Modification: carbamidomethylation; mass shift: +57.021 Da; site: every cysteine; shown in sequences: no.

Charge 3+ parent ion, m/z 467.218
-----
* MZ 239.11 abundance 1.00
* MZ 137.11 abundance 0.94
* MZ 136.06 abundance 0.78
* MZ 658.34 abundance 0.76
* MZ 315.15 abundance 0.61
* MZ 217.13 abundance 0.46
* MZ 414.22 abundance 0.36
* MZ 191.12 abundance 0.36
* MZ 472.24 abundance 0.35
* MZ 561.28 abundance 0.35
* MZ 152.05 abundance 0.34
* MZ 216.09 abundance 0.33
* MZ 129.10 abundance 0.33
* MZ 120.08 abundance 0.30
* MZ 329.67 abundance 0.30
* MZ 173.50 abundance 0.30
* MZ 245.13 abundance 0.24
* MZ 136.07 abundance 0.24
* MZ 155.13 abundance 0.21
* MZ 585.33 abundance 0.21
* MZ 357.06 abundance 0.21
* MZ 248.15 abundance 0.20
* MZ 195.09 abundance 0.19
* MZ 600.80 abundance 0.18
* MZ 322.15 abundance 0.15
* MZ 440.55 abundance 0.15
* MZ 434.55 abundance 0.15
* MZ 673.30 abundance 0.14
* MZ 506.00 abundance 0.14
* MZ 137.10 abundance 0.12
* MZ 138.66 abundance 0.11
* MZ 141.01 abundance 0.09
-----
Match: THT[+79.9663]GEK[+8.0142]PFVCK[+8.0142]
Match probability: 0.80
Other possibilities: T[+79.9663]HTGEK[+8.0142]PFVCK[+8.0142] 0.20
The peaks do not settle the modification site.
Observed mass: 1398.632 Da
Peak assignments under the best match: 155.13: y1, 315.15: y2, 414.22: y3, 561.28: y4, 658.34: y5, 329.67: y5^2, 239.11: b2, 137.11: y1-H2O, 600.80: y10-H3PO4^2, 322.15: b3-H3PO4, 434.55: parent-H3PO4^3, 217.13: PF-CO internal, 245.13: PF internal, 120.08: imm. F

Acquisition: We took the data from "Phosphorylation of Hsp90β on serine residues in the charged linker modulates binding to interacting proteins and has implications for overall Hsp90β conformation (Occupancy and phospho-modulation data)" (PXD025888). The sample analysed here came from Homo sapiens. Instrument of acquisition: Orbitrap Fusion.